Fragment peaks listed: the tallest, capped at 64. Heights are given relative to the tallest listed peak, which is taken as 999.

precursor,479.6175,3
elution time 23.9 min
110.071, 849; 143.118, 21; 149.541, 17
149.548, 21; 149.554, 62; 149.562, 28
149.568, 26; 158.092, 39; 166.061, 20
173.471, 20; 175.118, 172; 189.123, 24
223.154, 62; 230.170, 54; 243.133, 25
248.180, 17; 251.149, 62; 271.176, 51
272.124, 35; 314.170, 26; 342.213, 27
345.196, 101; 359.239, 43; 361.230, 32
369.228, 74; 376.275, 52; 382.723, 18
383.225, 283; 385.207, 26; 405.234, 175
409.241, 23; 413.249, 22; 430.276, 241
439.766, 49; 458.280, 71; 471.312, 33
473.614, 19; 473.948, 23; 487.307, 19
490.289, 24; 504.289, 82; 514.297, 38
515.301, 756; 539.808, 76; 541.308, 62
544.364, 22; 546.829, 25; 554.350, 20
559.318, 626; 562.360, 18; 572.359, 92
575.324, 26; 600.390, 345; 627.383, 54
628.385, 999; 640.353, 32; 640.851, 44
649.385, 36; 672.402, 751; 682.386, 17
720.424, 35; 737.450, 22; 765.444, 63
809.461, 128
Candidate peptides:
1. (+229.16)-DLGIHLEAALR, 99%
Mods: a TMT 6/10/11-plex tag on the N-terminus; Calculated mass: 1435.8350 Da; Share of listed intensity explained: 88%; Bond coverage: 10 of 10; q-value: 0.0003; Observed mass: 1435.831 Da
Explained peaks: imm(H) at 110.07, y1-NH3 at 158.09, y1 at 175.12, internal IH-CO at 223.15, intact tag at 230.17, internal LE at 243.13, internal IH at 251.15, y2-NH3 at 271.18, internal EAA at 272.12, internal LEA at 314.17, y3-NH3 at 342.21, b1 at 345.20, y3 at 359.24, b5++ at 383.23, internal LEAA at 385.21, y7++ at 405.23, y4-NH3 at 413.25, y4 at 430.28, b6++ at 439.77, b2 at 458.28, prec-H2O+++ at 473.61, prec-H2O+++ iso1 at 473.95, a3 at 487.31, y9++ at 490.29, b7++ at 504.29, b3 at 515.30, b8++ at 539.81, y5-H2O at 541.31, y10++ at 546.83, y5 at 559.32, b9++ at 575.32, a4 at 600.39, b4 at 628.39, y6 at 672.40, a5 at 737.45, b5 at 765.44, y7 at 809.46

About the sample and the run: The sample originates from Thermochaetoides thermophila. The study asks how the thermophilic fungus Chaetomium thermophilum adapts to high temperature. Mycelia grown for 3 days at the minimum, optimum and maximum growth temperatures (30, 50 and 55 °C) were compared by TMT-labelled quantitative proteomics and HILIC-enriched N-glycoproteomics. Sample details: strain: CGMCC 3.17990; material: mycelium; medium: CCM medium; time: 3 days growth; temperature: 30, 50 and 55 °C mixed in one TMT set; fraction: 7. Proteins were proteolysed with trypsin. The peptide ions were fragmented by HCD; the mass spectrometer was Q Exactive Plus.